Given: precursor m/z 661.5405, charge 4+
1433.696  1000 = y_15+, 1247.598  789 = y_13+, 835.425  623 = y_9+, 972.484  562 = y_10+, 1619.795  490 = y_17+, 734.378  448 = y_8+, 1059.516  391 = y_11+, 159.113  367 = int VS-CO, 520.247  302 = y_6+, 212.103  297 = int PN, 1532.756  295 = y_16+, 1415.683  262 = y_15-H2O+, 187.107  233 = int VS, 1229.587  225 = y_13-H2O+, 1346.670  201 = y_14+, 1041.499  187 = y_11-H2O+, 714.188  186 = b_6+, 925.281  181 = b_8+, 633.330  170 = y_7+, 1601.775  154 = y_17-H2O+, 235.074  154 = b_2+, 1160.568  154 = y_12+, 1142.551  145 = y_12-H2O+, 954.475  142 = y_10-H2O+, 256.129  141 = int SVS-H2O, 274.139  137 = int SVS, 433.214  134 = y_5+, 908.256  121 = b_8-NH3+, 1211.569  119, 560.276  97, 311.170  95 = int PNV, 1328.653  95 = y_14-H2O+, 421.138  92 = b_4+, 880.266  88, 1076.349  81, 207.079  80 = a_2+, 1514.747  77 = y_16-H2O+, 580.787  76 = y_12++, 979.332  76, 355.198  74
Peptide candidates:
* M[Oxidation]SGEC[Cysteinyl]APNVSVSVSTSHTTISGGGSR - 85%
* anything else - 15%
Mods: oxidation on M1 and cysteinylation on C5; Elemental formula: C102H171N33O43S3; Precursor error: -1.6 ppm; Matched intensity: 94%; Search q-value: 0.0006; Source protein: Keratin, type II cytoskeletal 1 (KRT1, P04264); Stretches of unproven order: M1-S2, G3-E4, C5-A6, P7-N8, G22-R26

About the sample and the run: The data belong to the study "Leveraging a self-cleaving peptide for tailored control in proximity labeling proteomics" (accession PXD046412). The sample was taken from Homo sapiens. Sample details: material: cells; extract: streptavidin pull-down of biotinylated proteins. Proteolytic enzyme: trypsin. The instrument was Q Exactive HF. Peaks come from MaxQuant's processed lists, in which most multiply charged fragments are given as 1+.